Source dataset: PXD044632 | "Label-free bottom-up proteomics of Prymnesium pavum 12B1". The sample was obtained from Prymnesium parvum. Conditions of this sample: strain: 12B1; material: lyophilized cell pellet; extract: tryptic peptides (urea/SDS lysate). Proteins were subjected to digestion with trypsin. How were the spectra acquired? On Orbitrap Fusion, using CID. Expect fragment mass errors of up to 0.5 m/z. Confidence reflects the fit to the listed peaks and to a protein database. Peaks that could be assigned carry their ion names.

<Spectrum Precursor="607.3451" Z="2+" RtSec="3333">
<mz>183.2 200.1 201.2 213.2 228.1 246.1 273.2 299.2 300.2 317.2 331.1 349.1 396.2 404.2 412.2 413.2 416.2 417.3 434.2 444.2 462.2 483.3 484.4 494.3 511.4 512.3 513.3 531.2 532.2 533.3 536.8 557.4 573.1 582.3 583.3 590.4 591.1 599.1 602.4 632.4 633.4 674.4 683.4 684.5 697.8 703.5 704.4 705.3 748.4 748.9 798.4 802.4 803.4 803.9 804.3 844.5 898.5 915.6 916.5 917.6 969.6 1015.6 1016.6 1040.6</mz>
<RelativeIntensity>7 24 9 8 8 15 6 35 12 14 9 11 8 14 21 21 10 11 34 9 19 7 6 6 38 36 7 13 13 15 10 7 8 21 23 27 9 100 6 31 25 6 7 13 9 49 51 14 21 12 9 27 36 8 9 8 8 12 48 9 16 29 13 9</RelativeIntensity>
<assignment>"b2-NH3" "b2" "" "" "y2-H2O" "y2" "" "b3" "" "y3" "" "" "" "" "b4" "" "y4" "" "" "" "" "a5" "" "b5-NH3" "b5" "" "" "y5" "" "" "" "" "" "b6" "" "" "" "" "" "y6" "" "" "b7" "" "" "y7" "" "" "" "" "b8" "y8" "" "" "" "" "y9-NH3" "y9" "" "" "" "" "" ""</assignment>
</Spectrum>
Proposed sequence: AQVLVATDVAAR (0.99)
Modified residues: none
Molecular formula: C52H92N16O17
Intensity explained: 32%